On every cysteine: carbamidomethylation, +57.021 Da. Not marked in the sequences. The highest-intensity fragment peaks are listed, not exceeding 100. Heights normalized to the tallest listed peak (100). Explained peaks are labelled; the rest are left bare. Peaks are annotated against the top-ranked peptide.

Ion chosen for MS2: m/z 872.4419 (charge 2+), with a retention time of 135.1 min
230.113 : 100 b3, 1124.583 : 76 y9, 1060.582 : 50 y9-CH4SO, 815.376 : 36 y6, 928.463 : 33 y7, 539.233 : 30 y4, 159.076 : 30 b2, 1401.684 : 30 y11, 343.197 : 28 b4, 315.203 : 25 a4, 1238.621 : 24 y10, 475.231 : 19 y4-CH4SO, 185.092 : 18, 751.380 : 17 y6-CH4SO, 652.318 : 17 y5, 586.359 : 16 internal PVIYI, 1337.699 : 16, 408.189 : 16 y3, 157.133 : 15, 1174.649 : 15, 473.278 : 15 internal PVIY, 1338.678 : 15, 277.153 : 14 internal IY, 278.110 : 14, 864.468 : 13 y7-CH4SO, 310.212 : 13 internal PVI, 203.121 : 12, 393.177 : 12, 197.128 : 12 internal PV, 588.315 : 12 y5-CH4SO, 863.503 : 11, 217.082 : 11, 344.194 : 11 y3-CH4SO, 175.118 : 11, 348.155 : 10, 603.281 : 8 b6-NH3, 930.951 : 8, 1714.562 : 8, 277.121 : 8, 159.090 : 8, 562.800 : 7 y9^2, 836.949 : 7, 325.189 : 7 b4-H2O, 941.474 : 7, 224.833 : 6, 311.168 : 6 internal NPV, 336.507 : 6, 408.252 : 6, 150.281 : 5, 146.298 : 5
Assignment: SAAIYNPVIYIMM(+15.99)NK - strong, 95%
Elemental formula: C79H126N18O22S2
Cleavages seen: 10 of 14
Protein's organism: Homo sapiens
Neutral mass: 1742.869 Da
Residues whose order the peaks leave open: S1-A2, P7-V8, M13-K15

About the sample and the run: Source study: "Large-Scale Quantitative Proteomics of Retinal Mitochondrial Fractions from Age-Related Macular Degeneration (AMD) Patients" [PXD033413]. The specimen is from Homo sapiens. Enzyme: trypsin. Mass spectrometer: Orbitrap Fusion Lumos.